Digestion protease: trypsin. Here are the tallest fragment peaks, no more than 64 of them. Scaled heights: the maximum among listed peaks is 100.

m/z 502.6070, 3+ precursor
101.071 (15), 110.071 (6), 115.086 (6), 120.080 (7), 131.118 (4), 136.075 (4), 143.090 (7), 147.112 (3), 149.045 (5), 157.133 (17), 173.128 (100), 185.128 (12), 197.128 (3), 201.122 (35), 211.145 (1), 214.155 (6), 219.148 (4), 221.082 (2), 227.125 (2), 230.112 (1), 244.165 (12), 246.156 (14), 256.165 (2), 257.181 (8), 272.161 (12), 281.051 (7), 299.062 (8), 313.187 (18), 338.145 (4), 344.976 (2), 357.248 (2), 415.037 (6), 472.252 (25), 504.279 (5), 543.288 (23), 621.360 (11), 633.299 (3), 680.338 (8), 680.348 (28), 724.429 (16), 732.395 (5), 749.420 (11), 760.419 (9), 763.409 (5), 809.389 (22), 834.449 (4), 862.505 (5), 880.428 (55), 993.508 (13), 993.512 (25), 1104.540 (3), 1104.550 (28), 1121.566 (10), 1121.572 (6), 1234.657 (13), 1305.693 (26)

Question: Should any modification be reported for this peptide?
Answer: No, nothing to report.

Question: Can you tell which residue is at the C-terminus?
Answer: Arginine, written R.

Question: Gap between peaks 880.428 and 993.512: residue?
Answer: With a residue mass of 113.084, leucine or isoleucine (L/I) matches the gap of 113.084.

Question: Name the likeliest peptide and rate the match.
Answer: SLALQIAEHAPEAR 99%

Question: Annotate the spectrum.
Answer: 101.071 = immonium Q | 110.071 = immonium H | 157.133 = LA-28 internal | 173.128 = a2 | 185.128 = LA internal | 201.122 = b2 | 244.165 = a3 | 246.156 = y2 | 272.161 = b3 | 313.187 = ALQ internal | 338.145 = AEH internal | 472.252 = y4 | 543.288 = y5 | 680.348 = y6 | 809.389 = y7 | 880.428 = y8 | 993.512 = y9 | 1104.540 = y10-17 | 1121.572 = y10 | 1234.657 = y11 | 1305.693 = y12

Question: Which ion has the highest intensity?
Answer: Ion: a2. m/z: 173.128. Corresponds to the first 2 residues (SL), charge 1+, minus CO.

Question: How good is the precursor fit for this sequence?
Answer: Theory gives m/z 502.6072; the error is then -0.4 ppm.

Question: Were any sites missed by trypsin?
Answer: None present.

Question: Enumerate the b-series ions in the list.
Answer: b2 and b3.